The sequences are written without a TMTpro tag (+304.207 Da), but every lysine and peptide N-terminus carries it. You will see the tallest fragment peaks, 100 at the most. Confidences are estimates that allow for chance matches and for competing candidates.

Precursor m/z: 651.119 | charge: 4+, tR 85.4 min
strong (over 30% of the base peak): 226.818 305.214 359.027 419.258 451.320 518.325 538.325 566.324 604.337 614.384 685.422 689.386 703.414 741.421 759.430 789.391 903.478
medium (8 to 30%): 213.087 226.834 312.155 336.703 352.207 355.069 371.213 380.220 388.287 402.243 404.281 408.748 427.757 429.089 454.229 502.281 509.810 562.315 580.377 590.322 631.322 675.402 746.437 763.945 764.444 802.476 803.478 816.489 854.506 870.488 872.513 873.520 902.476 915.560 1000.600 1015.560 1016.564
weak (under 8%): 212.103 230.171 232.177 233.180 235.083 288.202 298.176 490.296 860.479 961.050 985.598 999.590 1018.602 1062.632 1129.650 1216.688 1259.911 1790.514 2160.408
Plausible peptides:
1. GGANVLVFPNLESSNIAYK (0.99)
Modified residues: only the fixed ones
Molecular formula: C106[13C]14H191N25[15N]4O34
From protein: NADP-dependent malic enzyme (B9G79_09885, A0A1Z3N8R4)
Location: 700-718
Protein's organism: Bdellovibrio bacteriovorus
Order not fixed by the main ion series: G1-G2, P9-S13, S14-I16
Peak annotations: y1+ (451.320), b4+ (604.337), b2+ (419.258), b5+ (703.414), y2+ (614.384), intact tag (305.214), y3+ (685.422), b6+ (816.489), b7+ (915.560), PNLE internal (454.229), y6+ (999.590), b8+ (1062.632), b3+ (490.296)

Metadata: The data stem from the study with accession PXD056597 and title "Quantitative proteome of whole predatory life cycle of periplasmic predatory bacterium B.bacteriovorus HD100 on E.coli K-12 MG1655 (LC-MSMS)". Material from Bdellovibrio bacteriovorus HD100 was analysed. Digestion: trypsin. Measurements were performed with Orbitrap Fusion Lumos as the instrument.